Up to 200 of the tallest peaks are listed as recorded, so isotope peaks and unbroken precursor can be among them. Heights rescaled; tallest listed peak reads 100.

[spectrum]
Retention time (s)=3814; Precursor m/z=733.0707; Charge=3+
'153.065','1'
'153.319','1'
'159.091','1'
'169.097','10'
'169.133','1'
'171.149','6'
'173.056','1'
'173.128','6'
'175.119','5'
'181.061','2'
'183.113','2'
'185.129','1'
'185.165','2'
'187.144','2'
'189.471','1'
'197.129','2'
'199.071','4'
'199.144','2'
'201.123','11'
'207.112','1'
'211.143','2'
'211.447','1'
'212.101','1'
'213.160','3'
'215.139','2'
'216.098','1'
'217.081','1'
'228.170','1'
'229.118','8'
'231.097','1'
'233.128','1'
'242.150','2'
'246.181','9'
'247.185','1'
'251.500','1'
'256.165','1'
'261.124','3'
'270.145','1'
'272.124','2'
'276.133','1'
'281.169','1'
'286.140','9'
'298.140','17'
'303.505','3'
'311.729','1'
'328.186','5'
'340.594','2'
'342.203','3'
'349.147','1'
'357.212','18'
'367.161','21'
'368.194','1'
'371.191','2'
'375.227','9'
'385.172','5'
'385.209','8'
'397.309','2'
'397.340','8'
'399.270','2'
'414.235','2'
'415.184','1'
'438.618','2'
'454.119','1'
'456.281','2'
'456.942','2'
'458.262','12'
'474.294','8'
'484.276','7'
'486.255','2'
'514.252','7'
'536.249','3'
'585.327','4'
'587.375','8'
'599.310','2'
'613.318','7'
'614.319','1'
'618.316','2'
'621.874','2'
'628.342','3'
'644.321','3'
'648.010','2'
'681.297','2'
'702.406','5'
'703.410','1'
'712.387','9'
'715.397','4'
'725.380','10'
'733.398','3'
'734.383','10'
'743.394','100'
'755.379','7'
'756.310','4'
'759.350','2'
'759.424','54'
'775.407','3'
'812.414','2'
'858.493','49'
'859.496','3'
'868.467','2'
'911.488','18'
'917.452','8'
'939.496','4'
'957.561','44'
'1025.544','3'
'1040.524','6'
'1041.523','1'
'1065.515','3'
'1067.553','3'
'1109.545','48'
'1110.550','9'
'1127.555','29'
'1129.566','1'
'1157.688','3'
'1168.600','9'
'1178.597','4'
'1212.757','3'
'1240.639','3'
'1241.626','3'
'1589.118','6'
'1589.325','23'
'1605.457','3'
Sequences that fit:
1. DGLKTEVPAESIVVGDIVEVK [high, 99%]
PTMs: none; Elemental formula: C97H165N23O34; Calculated mass: 2196.1889 Da; Error: +0.6 ppm; Intensity explained: 70%; Backbone bonds with an ion: 16 of 20; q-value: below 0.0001; Taxon: Schistosoma mansoni; Measured neutral mass: 2196.190 Da; Residues the ladder does not order: D1-G2, T5-E6, P8-A9, V20-K21
Annotation: 169.097 [int. PA] | 169.133 [int. VP-CO] | 171.149 [int. VV-CO] | 173.056 [b2] | 173.128 [int. SI-CO] | 183.113 [int. SI-H2O] | 185.165 [int. IV-CO] | 197.129 [int. VP] | 199.071 [int. ES-H2O] | 199.144 [int. VV] | 201.123 [int. SI] | 213.160 [int. IV] | 217.081 [int. ES] | 228.170 [y2-H2O] | 229.118 [int. EV] | 231.097 [int. TE] | 246.181 [y2] | 247.185 [y2 iso1] | 272.124 [int. VGD] | 286.140 [b3] | 298.140 [int. PAE] | 328.186 [int. DIV] | 342.203 [int. IVE] | 357.212 [y3-H2O] | 371.191 [int. VVGD] | 375.227 [y3] | 385.172 [int. PAES] | 385.209 [int. VGDI] | 414.235 [b4] | 456.281 [y4-H2O] | 458.262 [int. KTEV] | 474.294 [y4] | 587.375 [y5] | 644.321 [b6] | 702.406 [y6] | 703.410 [y6 iso1] | 715.397 [a7] | 725.380 [b7-H2O] | 743.394 [b7] | 759.424 [y7] | 858.493 [y8] | 859.496 [y8 iso1] | 911.488 [b9] | 957.561 [y9] | 1040.524 [b10] | 1041.523 [b10 iso1] | 1109.545 [b11-H2O] | 1110.550 [b11-H2O iso1] | 1127.555 [b11] | 1157.688 [y11] | 1240.639 [b12]
Likely co-fragmented peptide: AALQPYFQLTQAIHAGDLSR/3 at m/z 734.05, with 175.119 [y1] | 256.165 [b3] | 618.316 [y6] | 755.379 [y7] | 868.467 [y8] | 939.496 [y9] | 1067.553 [y10] | 1168.600 [y11]

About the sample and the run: The sample was obtained from Schistosoma mansoni. Sample details: material: esophageal fragment; time: adult, 45 days after mouse infection. The proteins had been digested by trypsin.